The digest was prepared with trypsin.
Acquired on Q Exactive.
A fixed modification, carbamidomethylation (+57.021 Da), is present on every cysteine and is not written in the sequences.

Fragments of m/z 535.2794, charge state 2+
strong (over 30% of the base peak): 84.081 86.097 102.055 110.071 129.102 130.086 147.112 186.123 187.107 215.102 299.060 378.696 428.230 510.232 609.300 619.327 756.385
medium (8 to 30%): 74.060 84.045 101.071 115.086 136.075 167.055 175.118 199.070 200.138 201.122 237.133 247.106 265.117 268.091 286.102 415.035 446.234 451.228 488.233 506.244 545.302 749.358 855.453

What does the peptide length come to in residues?
A total of 9 residues.

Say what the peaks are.
147.11 y1, 506.24 y4, 619.33 y5, 756.39 y6, 378.70 y6^2, 855.45 y7, 428.23 y7^2, 215.10 b2, 451.23 b4, 129.10 y1-18, 130.09 y1-17, 488.23 y4-18, 187.11 a2, 237.13 int(VH), 74.06 imm. T, 84.05 imm. E-18, 84.08 imm. K-17, 86.10 imm. L/I, 102.06 imm. E, 110.07 imm. H

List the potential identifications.
DVVHIETEK
Confidence: high, 99%

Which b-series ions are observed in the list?
b2 and b4.